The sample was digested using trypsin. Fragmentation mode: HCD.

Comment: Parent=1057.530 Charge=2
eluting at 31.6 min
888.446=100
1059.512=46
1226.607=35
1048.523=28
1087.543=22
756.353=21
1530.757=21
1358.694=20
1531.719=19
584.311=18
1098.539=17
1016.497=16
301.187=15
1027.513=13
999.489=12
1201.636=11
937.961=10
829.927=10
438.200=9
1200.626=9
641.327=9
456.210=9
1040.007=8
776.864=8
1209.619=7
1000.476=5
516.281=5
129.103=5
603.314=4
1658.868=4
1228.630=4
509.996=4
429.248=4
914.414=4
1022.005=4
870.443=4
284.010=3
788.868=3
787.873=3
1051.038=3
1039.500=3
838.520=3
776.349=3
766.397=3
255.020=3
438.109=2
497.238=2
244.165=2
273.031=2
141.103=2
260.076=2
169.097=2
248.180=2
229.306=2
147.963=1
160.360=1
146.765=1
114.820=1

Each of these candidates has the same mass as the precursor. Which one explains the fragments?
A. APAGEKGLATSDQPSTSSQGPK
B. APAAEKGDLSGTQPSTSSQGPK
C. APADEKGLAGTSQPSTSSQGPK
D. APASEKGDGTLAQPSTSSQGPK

Select D (APASEKGDGTLAQPSTSSQGPK). Matched b and y ions: 12 for A, 12 for B, 12 for C and 23 for D.

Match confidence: 99%
Fragment assignments:
* 129.103 = y1-18
* 141.103 = a2
* 169.097 = b2
* 244.165 = y2
* 301.187 = y3
* 429.248 = y4
* 438.200 = b5-18
* 456.210 = b5
* 516.281 = y5
* 584.311 = b6
* 603.314 = y6
* 641.327 = b7
* 756.353 = b8
* 829.927 = y17^2
* 870.443 = y9-18
* 888.446 = y9
* 914.414 = b10
* 937.961 = y19^2
* 999.489 = y10-17
* 1016.497 = y10
* 1022.005 = y21^2
* 1027.513 = b11
* 1048.523 = precursor-18^2
* 1087.543 = y11
* 1098.539 = b12
* 1200.626 = y12
* 1201.636 = y12 isotope
* 1226.607 = b13
* 1358.694 = y14
* 1530.757 = y16